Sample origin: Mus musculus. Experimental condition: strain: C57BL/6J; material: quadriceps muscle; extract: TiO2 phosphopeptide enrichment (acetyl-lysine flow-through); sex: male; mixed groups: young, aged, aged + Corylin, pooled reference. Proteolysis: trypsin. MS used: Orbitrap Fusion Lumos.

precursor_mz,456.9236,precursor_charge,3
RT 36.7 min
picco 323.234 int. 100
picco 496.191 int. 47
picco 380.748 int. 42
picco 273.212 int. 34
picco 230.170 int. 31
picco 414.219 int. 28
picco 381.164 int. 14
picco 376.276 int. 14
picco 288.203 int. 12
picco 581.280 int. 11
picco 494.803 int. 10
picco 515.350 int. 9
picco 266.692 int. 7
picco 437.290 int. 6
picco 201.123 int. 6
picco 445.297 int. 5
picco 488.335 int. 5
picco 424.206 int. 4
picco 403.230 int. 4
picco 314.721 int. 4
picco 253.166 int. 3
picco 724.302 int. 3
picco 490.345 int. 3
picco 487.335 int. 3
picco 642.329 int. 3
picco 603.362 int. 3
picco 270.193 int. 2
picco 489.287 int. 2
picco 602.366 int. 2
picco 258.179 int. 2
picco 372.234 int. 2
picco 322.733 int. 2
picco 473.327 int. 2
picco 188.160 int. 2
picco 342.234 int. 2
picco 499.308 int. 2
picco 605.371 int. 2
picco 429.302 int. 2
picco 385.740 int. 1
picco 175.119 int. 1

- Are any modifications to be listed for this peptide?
  Yes, the peptide has a TMT 6/10/11-plex tag on the N-terminus, trioxidation on C1 and a TMT 6/10/11-plex tag on K7.

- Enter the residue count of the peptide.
  Number of residues: 7.

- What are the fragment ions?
  376.28 = y1 | 266.69 = y2(2+) | 323.23 = y3(2+) | 380.75 = y4(2+) | 437.29 = y5(2+) | 494.80 = y6(2+) | 381.16 = b1 | 496.19 = b2 | 724.30 = b4 | 515.35 = y2-17 | 258.18 = y2-17(2+) | 314.72 = y3-17(2+) | 372.23 = y4-17(2+) | 581.28 = a3 | 270.19 = int. IR | 230.17 = cleaved tag

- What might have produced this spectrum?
  [TMT6plex]-C[Trioxidation]DIDIRK[TMT6plex] [good]

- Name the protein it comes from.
  Actin, alpha skeletal muscle (Acta1, P68134), residues 287 to 293 (other genes whose proteins hold it: 4).

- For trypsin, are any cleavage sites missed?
  Missed cleavage count: 1; located after R6.

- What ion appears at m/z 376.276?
  The peak at m/z 376.276 belongs to y1, i.e. the last residue (K), charge 1+.

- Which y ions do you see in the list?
  y1, y2, y3, y4, y5 and y6.